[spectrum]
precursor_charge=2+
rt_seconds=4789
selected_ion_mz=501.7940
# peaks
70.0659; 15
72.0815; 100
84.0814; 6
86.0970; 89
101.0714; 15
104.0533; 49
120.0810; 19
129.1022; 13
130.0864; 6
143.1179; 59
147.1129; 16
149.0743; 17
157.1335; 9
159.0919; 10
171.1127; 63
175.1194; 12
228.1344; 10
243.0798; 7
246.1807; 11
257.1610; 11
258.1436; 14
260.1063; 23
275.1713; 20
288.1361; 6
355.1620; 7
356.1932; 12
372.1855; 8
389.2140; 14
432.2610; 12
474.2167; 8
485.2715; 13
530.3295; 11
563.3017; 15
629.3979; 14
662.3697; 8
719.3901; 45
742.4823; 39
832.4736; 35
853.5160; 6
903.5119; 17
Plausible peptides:
* VALGVMWVK	confident, 99%
Chemical formula: C48H79N11O10S; Calculated mass: 1001.5732 Da; Precursor mass error: +0.2 ppm; Matched intensity: 66%; Bonds covered: 8 of 8; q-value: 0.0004; Protein match: 3-methylmercaptopropionyl-CoA dehydrogenase (EHO51_10630, A0A3G8M7I9); Location: 530-538; Neutral mass: 1001.573 Da; Order not fixed by the main ion series: none
What each peak is:
y1	147.1129
y2	246.1807
y3	432.2610
y4	563.3017
y5	662.3697
y6	719.3901
y7	832.4736
y8	903.5119
b2	171.1127
y1-H2O	129.1022
y1-NH3	130.0864
a2	143.1179
GVM internal	288.1361
GVMW internal	474.2167
immonium V	72.0815
immonium K-NH3	84.0814
immonium L/I	86.0970
immonium M	104.0533
immonium W	159.0919

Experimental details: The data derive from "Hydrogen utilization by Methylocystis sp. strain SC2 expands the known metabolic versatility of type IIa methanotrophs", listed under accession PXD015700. The sample was obtained from Methylocystis hydrogenophila. enzyme=trypsin. Instrument used: Q Exactive.